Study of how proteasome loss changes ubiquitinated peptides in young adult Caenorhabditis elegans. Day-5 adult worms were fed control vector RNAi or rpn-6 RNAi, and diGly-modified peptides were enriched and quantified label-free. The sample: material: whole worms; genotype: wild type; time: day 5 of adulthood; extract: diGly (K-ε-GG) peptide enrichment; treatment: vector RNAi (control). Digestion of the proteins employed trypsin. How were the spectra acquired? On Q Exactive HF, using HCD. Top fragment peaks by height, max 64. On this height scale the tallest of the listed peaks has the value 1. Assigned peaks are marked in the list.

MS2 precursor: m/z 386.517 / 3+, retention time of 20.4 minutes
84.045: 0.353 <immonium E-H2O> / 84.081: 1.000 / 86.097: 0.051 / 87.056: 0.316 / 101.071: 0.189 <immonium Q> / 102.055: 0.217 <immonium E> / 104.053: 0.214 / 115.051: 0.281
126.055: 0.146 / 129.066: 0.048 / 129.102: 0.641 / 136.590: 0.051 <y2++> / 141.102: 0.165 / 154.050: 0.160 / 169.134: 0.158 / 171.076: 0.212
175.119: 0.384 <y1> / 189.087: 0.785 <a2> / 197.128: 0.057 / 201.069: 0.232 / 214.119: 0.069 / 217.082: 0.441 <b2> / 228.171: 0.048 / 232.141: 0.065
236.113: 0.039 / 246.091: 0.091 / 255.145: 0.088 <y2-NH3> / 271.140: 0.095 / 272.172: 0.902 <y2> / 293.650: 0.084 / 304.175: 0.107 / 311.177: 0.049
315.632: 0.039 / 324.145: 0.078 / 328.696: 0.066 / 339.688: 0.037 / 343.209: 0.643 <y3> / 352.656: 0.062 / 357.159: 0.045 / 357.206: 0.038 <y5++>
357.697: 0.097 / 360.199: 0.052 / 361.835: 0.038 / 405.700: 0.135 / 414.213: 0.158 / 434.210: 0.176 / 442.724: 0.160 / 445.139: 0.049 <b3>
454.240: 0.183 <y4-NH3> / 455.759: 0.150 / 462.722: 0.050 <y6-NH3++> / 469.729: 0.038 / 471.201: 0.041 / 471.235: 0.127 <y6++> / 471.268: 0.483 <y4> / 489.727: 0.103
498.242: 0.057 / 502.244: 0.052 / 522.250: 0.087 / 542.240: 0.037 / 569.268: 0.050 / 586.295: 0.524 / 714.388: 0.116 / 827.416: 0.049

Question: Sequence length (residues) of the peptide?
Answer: It contains 8 residues.

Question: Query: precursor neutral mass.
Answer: The m/z less the proton mass (1.00728), all multiplied by 3, is 1156.529 Da.

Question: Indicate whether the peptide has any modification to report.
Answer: Yes. Present: N-ethylmaleimide on C3 and a diglycine remnant of ubiquitin on K4.

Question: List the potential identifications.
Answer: SEC[Nethylmaleimide]K[GG]QAPR (prob. 99%)

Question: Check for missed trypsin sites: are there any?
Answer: It has none.